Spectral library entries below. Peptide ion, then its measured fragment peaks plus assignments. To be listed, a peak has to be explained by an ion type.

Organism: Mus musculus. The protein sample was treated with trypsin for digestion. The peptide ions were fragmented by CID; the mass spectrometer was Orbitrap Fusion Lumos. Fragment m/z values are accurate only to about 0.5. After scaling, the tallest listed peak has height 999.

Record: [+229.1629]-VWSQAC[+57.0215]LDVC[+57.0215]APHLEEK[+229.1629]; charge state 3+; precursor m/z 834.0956
1. 329.29/134 (b1)
2. 376.30/233 (y1)
3. 442.96/267 (y5 2+)
4. 505.35/329 (y2)
5. 515.32/190 (b2)
6. 526.97/149 (y7 2+)
7. 595.47/119 (b8 2+)
8. 634.35/801 (y3)
9. 635.46/224 (y3 iso1)
10. 656.70/918 (y9 2+)
11. 714.30/115 (y10 2+)
12. 730.33/258 (b4)
13. 731.36/108 (b4 iso1)
14. 747.37/613 (y4)
15. 748.36/297 (y4 iso1)
16. 760.61/118 (b11 2+)
17. 801.40/374 (b5)
18. 802.46/205 (b5 iso1)
19. 877.74/599 (b13 2+)
20. 884.37/224 (y5)
21. 934.46/347 (b14 2+)
22. 961.44/238 (b6)
23. 981.38/999 (y6)
24. 982.50/773 (y6 iso1)
25. 993.77/132 (y15 2+)
26. 998.94/274 (b15 2+)
27. 1052.51/211 (y7)
28. 1063.07/131 (b16 2+)
29. 1074.44/114 (b7)
30. 1189.53/550 (b8)
31. 1212.56/159 (y8)
32. 1288.57/137 (b9)
33. 1448.74/125 (b10)
34. 1449.76/134 (b10 iso1)
Confidence in the match: firm, 99%